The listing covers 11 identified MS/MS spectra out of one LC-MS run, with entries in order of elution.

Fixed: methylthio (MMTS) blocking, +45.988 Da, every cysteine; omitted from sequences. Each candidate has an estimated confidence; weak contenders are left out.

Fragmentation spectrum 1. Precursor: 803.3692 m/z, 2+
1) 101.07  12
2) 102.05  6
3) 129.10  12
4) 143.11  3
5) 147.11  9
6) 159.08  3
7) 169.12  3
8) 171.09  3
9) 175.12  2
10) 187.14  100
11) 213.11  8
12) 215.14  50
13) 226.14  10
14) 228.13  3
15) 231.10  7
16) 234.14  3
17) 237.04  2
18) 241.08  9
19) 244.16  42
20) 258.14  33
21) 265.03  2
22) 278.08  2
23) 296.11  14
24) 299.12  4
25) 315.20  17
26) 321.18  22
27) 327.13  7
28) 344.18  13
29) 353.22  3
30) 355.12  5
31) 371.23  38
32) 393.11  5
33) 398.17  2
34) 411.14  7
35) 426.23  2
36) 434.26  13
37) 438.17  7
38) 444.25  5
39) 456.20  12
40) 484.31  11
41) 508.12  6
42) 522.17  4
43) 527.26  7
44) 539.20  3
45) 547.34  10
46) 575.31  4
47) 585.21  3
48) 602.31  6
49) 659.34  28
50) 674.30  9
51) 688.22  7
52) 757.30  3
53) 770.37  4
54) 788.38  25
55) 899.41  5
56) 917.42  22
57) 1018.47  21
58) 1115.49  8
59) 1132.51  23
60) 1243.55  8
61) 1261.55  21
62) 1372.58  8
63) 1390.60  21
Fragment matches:
y1 147.11
GT internal 159.08
a2 187.14
b2 215.14
TE internal 231.10
y3 315.20
b3 344.18
y4-H2O 426.23
y4 444.25
y7 659.34
y8-H2O 770.37
y8 788.38
y9-H2O 899.41
y9 917.42
y10 1018.47
y11-NH3 1115.49
y11 1132.51
y12-H2O 1243.55
y12 1261.55
y13-H2O 1372.58
y13 1390.60
Candidate sequences:
1) TLEENTEEGGTEAPK as its M+1 isotope: 99%
Modifications: none
Elemental formula: C65H105N17O30
Calculated monoisotopic mass: 1603.7213 Da
Backbone bonds with an ion: 10 of 14
Order not fixed by the main ion series: T1-L2, G9-T11, A13-P14

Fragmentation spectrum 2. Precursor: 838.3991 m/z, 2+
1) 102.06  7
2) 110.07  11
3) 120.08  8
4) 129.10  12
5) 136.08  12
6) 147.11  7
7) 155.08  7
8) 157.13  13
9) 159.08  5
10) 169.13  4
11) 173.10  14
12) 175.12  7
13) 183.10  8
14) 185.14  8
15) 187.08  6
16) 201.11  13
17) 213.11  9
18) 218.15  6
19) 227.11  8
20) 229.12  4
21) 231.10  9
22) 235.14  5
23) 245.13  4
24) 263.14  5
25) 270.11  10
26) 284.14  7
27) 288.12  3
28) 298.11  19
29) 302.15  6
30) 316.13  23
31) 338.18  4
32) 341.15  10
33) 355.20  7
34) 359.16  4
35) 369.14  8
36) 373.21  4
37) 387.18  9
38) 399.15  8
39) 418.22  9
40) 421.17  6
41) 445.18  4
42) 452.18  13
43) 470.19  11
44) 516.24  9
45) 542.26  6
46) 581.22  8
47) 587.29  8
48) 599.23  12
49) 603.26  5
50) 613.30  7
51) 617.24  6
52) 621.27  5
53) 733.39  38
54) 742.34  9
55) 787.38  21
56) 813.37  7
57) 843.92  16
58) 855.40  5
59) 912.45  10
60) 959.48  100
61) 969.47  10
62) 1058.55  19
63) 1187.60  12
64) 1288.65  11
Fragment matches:
a1 102.06
Imm-F 120.08
y1 147.11
y2 218.15
EV internal 229.12
TE internal 231.10
PF internal 245.13
a3 288.12
b3-H2O 298.11
ADAT internal 359.16
b4-H2O 369.14
b5-H2O 470.19
PFAAE internal 516.24
PEPFA internal 542.26
b6-H2O 599.23
PEPFAA internal 613.30
b6 617.24
y7 733.39
b8 813.37
y9 959.48
y10 1058.55
y11 1187.60
y12 1288.65
Candidate sequences:
1) EADATEVPEPFAAEAK as its M+1 isotope: 99%
Modifications: none
Elemental formula: C73H111N17O28
Calculated monoisotopic mass: 1673.7784 Da
Backbone bonds with an ion: 8 of 15
Order not fixed by the main ion series: E1-A4, P10-E14

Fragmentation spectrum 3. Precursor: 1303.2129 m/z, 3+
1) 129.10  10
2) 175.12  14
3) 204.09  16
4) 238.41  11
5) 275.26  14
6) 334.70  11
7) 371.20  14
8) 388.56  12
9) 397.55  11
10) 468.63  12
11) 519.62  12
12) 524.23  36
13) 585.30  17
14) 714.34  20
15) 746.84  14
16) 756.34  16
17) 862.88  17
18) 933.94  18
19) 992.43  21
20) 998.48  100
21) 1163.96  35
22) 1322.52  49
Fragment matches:
y1 175.12
b3 371.20
y4 524.23
b5 585.30
b6 714.34
b12-H2O^2 746.84
b14^2 862.88
b8 992.43
b20^2 1163.96
y12 1322.52
Candidate sequences:
1) RVDVDEYDENKFVDEEDGGDGQAGPDEGEVDSCLR as its M+3 isotope: 90%
Modifications: only the fixed ones
Elemental formula: C158H238N44O68S2
Calculated monoisotopic mass: 3903.5959 Da
Backbone bonds with an ion: 9 of 34
Order not fixed by the main ion series: R1-D3, V4-D5, Y7-D8, E9-D14, E15-D20, G21-A23, G24-D31, S32-L34

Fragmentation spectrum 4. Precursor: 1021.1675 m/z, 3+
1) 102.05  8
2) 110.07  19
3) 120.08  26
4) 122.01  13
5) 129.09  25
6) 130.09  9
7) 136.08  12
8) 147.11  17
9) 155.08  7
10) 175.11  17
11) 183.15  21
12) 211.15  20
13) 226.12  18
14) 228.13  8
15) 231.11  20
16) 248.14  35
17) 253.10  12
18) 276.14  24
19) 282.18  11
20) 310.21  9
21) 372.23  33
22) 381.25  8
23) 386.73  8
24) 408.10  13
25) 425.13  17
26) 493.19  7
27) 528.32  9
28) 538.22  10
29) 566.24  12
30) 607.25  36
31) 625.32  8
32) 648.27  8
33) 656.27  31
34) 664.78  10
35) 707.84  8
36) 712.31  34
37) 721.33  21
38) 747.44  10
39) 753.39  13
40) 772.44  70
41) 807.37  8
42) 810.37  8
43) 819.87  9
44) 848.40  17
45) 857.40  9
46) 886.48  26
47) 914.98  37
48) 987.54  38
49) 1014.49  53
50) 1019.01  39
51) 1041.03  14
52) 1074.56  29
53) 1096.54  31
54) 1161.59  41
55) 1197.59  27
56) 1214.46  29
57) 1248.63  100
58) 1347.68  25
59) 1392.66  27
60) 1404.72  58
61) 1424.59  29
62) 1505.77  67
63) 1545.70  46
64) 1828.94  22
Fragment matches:
Imm-H 110.07
Imm-F 120.08
y1 147.11
a2 248.14
b2 276.14
y6^2 386.73
b3-NH3 408.10
b3 425.13
y4 528.32
b4 538.22
b10-H2O^2 607.25
b5-H2O 648.27
b11-NH3^2 656.27
b11^2 664.78
b12-H2O^2 712.31
b12^2 721.33
y14^2 753.39
y6 772.44
b14-NH3^2 819.87
b15-NH3^2 848.40
y7 886.48
y17^2 914.98
y8 987.54
precursor-H2O^3 1014.49
y19^2 1041.03
y9 1074.56
y20-NH3^2 1096.54
y10 1161.59
y22^2 1197.59
b10-NH3 1214.46
y11 1248.63
y12 1347.68
y25^2 1392.66
y13 1404.72
b12-NH3 1424.59
y14 1505.77
Candidate sequences:
1) QFCLQNAQHDPLLTGVSSSTNPFRPQK as its M+2 isotope: 99%
Modifications: only the fixed ones
Elemental formula: C132H207N39O41S2
Calculated monoisotopic mass: 3058.4753 Da
Backbone bonds with an ion: 19 of 26
Order not fixed by the main ion series: Q1-F2, N6-Q8, H9-D10, P22-F23, R24-Q26

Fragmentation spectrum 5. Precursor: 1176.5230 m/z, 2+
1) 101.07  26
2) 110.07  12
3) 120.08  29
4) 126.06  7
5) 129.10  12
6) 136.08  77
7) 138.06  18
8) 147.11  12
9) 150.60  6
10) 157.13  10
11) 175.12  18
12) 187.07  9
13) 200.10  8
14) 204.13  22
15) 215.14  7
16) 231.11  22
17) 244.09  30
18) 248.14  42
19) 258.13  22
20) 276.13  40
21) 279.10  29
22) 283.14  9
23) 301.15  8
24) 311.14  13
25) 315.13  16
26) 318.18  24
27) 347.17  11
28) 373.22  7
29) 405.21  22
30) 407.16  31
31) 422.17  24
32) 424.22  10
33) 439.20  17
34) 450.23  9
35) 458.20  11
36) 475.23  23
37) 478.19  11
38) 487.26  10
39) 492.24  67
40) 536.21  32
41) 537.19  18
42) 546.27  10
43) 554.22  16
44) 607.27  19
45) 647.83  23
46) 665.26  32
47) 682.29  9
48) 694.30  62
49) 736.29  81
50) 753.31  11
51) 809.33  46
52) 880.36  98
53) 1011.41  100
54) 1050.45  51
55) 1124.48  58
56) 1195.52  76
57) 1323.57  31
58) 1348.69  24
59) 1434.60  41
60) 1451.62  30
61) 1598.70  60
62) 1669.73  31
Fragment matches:
a1 101.07
Imm-F 120.08
y1-H2O 129.10
Imm-Y 136.08
y1 147.11
AD internal 187.07
QA internal 200.10
y2 204.13
DQ internal 244.09
a2 248.14
b2 276.13
YD internal 279.10
y3-NH3 301.15
DQA internal 315.13
y3 318.18
QAF internal 347.17
y4 405.21
YDQ internal 407.16
b3-NH3 422.17
b3 439.20
QAFQ internal 475.23
YDQA internal 478.19
y5 492.24
b4-H2O 536.21
b4 554.22
y6 607.27
b5-NH3 665.26
b5 682.29
y7 694.30
b6-NH3 736.29
b6 753.31
y8 809.33
y9 880.36
y10 1011.41
y11 1124.48
y12 1195.52
y13 1323.57
y14-NH3 1434.60
y14 1451.62
y15 1598.70
y16 1669.73
Candidate sequences:
1) QFYDQAFQQALMADSDSSNGK as its M+1 isotope: 99%
Modifications: none
Elemental formula: C100H147N27O37S
Calculated monoisotopic mass: 2350.0172 Da
Backbone bonds with an ion: 19 of 20
Order not fixed by the main ion series: Q1-F2

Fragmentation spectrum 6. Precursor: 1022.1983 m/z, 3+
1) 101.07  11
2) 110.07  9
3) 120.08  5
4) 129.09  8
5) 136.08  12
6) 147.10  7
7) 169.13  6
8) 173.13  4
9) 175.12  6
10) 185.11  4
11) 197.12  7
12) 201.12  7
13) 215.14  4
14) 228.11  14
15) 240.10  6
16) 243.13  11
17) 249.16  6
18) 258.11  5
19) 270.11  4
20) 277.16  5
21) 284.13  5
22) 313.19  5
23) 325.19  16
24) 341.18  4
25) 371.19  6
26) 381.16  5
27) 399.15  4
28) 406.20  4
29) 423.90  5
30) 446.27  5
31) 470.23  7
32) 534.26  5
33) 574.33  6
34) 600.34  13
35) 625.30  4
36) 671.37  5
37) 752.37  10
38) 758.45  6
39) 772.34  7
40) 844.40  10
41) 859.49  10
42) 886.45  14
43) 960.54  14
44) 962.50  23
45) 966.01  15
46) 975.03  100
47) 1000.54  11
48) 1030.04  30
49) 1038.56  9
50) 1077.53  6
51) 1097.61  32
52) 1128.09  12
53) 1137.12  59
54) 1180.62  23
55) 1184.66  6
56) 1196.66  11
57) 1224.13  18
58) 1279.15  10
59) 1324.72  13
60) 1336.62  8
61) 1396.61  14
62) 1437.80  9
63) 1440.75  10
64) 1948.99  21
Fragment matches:
Imm-Q 101.07
Imm-H 110.07
SL-CO internal 173.13
y1 175.12
SL internal 201.12
LT internal 215.14
EQ-H2O internal 240.10
LE internal 243.13
EQ internal 258.11
PGD internal 270.11
ALQ internal 313.19
PVQ internal 325.19
b4-H2O 341.18
LEQ internal 371.19
PGDE internal 399.15
y4 446.27
b5-H2O 470.23
y5 574.33
y7 758.45
b8-H2O 772.34
y8 859.49
y9 960.54
y18-H2O^2 966.01
y18^2 975.03
y19-H2O^2 1030.04
y10 1097.61
y21-H2O^2 1128.09
y21^2 1137.12
y22^2 1180.62
y11 1196.66
y23^2 1224.13
y24-H2O^2 1279.15
y12 1324.72
y13 1437.80
Candidate sequences:
1) GTSLEQSSPVQPGDELLQVHTTALQGLTR as its M+2 isotope: 99%
Modifications: none
Elemental formula: C130H216N38O47
Calculated monoisotopic mass: 3061.5680 Da
Backbone bonds with an ion: 14 of 28
Order not fixed by the main ion series: G1-Q6, P9-Q11, P12-L16, A23-L24, G26-T28

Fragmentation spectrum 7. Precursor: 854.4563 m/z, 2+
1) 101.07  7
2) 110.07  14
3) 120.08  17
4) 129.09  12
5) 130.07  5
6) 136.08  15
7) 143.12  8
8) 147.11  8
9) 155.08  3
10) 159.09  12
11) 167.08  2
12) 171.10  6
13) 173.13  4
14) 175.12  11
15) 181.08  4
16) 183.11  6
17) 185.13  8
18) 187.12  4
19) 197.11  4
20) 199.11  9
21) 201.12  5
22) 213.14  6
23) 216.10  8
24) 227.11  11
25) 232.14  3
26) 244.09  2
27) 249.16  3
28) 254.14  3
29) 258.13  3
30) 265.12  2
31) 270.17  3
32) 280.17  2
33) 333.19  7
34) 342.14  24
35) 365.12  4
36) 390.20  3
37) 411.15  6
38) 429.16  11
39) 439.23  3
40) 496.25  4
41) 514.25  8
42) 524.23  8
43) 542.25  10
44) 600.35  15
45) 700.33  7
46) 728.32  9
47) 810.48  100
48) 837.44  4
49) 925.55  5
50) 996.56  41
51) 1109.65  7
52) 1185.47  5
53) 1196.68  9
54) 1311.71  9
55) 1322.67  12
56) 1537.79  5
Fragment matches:
Imm-Q 101.07
a2 143.12
Imm-W 159.09
y1 175.12
QS internal 216.10
PEDS internal 429.16
PEDSL internal 542.25
y5 600.35
PEDSLW internal 728.32
y7 810.48
y8 996.56
y9 1109.65
y10 1196.68
y11 1311.71
y13 1537.79
Candidate sequences:
1) AVPEDSLWPLPQSIR: 99%
Modifications: none
Elemental formula: C78H122N20O23
Calculated monoisotopic mass: 1706.8992 Da
Mass error: -0.7 ppm
Backbone bonds with an ion: 8 of 14
Order not fixed by the main ion series: A1-V2, P3-E4, P9-L10, P11-I14

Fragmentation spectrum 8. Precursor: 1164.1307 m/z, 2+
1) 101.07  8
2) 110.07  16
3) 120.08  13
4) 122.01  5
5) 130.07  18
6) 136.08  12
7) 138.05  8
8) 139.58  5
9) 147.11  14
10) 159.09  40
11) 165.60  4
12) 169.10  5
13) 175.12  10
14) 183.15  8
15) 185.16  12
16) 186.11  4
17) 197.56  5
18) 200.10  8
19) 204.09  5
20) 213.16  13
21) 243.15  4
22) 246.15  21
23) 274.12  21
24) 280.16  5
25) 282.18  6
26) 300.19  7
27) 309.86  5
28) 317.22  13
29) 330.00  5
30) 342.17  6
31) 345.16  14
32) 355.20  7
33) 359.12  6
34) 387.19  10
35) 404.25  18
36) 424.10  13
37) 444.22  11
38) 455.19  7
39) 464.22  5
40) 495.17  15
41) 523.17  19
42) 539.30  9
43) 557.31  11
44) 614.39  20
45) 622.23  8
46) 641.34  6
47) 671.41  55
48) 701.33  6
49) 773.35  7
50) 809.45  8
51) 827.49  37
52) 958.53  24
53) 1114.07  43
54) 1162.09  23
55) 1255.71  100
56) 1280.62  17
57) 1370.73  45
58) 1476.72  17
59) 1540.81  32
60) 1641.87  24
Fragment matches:
Imm-Q 101.07
y1 147.11
Imm-W 159.09
a2 185.16
AQ internal 200.10
b2 213.16
SW internal 274.12
b3-H2O 282.18
b3 300.19
y3 317.22
SWA internal 345.16
GPIS internal 355.20
TGID internal 387.19
y4 404.25
VSWA internal 444.22
b5-H2O 539.30
b5 557.31
y6 614.39
y7 671.41
y9 827.49
y10 958.53
y13 1255.71
y14 1370.73
y16 1540.81
y17 1641.87
Candidate sequences:
1) IVSWAQTGIDPSIMGVGPISAVK as its M+1 isotope: 99%
Modifications: none
Elemental formula: C105H172N26O31S
Calculated monoisotopic mass: 2325.2403 Da
Backbone bonds with an ion: 14 of 22
Order not fixed by the main ion series: I1-V2, W4-A5, G8-I9, P11-I13, G15-V16, P18-I19, A21-V22

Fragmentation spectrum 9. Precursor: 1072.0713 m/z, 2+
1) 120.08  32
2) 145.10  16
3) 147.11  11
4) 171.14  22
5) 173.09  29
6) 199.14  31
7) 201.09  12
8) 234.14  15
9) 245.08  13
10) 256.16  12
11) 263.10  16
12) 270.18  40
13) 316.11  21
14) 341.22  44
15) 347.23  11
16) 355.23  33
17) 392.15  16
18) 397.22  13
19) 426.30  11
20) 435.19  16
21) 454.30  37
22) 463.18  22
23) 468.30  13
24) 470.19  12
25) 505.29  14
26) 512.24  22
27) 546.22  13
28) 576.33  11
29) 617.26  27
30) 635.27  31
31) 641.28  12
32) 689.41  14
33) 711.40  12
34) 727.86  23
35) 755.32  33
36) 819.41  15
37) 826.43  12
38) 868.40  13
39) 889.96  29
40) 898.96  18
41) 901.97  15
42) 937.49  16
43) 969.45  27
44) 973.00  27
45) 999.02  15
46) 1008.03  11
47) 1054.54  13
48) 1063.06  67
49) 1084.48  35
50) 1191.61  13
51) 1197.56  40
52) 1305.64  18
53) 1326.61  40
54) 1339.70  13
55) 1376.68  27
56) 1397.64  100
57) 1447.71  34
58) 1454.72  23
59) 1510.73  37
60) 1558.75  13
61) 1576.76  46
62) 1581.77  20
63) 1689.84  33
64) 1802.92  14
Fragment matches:
y1 147.11
b2 199.14
y2 234.14
AAL internal 256.16
b3 270.18
b4 341.22
y3 347.23
a5 426.30
b5 454.30
y5 505.29
y6 576.33
y7 689.41
b14^2 727.86
b18-H2O^2 889.96
b18^2 898.96
y17^2 901.97
y18^2 937.49
y19^2 973.00
b20^2 999.02
y10 1054.54
precursor-H2O^2 1063.06
y11 1191.61
y12 1305.64
b13 1339.70
y13 1376.68
y14 1447.71
b14 1454.72
y15-H2O 1558.75
y15 1576.76
y16 1689.84
y17 1802.92
Candidate sequences:
1) VVAALIEAANHIDDIAGTLSK plus a sodium ion in place of a proton (+21.982 Da), site not determined: 90%

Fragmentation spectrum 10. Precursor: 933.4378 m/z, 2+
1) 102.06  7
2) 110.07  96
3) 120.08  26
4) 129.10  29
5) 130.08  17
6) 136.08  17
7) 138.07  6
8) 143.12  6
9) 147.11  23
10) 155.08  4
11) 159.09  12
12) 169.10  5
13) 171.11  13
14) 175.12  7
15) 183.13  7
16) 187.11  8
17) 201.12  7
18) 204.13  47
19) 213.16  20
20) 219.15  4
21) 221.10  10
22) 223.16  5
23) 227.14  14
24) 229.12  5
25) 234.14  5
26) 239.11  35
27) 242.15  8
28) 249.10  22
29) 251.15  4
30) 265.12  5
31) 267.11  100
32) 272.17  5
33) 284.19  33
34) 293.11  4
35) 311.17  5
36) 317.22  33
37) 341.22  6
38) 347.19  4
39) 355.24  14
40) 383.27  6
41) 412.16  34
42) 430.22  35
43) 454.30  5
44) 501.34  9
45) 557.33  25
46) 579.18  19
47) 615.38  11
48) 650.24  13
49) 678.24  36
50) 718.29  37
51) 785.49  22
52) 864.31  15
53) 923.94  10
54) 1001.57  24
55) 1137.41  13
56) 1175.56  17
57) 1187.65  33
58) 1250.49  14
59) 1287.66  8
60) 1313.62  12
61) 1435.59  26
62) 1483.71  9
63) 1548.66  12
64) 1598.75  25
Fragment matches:
Imm-E 102.06
Imm-H 110.07
y1-H2O 129.10
Imm-Y 136.08
GL-CO internal 143.12
y1 147.11
Imm-W 159.09
GL internal 171.11
y2-NH3 187.11
y2 204.13
a2 239.11
b2-H2O 249.10
EY-CO internal 265.12
b2 267.11
EY internal 293.11
y3 317.22
b3-H2O 412.16
y5 501.34
y6 615.38
a5 650.24
b5 678.24
b12^2 718.29
y8 785.49
b6 864.31
precursor-H2O^2 923.94
y10 1001.57
b9 1137.41
y11 1187.65
b10 1250.49
b12 1435.59
b13 1548.66
y14 1598.75
Candidate sequences:
1) HEYCVWTDGLNALLGK as its M+1 isotope: 99%
Modifications: only the fixed ones
Elemental formula: C83H125N21O24S2
Calculated monoisotopic mass: 1863.8648 Da
Backbone bonds with an ion: 11 of 15
Order not fixed by the main ion series: H1-E2, Y3-V5, T7-D8

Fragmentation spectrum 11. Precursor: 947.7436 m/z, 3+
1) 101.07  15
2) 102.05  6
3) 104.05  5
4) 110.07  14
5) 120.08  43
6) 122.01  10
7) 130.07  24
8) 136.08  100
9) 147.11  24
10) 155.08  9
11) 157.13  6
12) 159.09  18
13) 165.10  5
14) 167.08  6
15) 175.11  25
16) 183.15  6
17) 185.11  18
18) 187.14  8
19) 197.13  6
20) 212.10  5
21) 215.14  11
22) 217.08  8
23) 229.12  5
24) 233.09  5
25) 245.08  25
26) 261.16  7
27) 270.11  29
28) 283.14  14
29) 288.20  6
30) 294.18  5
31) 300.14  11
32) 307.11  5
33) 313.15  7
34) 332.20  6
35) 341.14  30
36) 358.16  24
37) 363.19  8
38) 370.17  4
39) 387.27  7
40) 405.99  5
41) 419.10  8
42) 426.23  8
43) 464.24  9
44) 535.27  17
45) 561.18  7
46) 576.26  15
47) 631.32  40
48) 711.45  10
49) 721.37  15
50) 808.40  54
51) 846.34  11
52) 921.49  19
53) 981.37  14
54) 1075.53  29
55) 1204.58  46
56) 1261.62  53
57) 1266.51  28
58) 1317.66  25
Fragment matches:
Imm-Q 101.07
Imm-Y 136.08
y1 147.11
PG internal 155.08
Imm-W 159.09
SE internal 217.08
PGD internal 270.11
PGDA internal 341.14
y3 363.19
SPGQ internal 370.17
CPGD internal 419.10
y4 464.24
y5 535.27
PGQCE internal 561.18
y13^2 631.32
y7 721.37
y8 808.40
y9 921.49
b9 981.37
y13 1261.62
b11 1266.51
Candidate sequences:
1) LGYSPGQCEWVYCPGDAISSVATSEK as its M+2 isotope: 90%
Modifications: only the fixed ones
Elemental formula: C122H183N29O41S4
Calculated monoisotopic mass: 2838.2009 Da
Backbone bonds with an ion: 10 of 25
Order not fixed by the main ion series: L1-E9, W10-V11, Y12-C13, P14-A17, S20-V21, S24-E25

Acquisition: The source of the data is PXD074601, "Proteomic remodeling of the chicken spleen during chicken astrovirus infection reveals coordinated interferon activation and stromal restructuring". The specimen is from Gallus gallus. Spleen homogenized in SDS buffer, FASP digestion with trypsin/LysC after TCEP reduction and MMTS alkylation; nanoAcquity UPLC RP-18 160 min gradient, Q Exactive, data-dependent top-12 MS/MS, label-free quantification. Recorded for this sample: strain: specific-pathogen-free White Leghorn; material: spleen; time: 4 days post-infection. Proteins were digested with trypsin. The spectra were recorded on Q Exactive.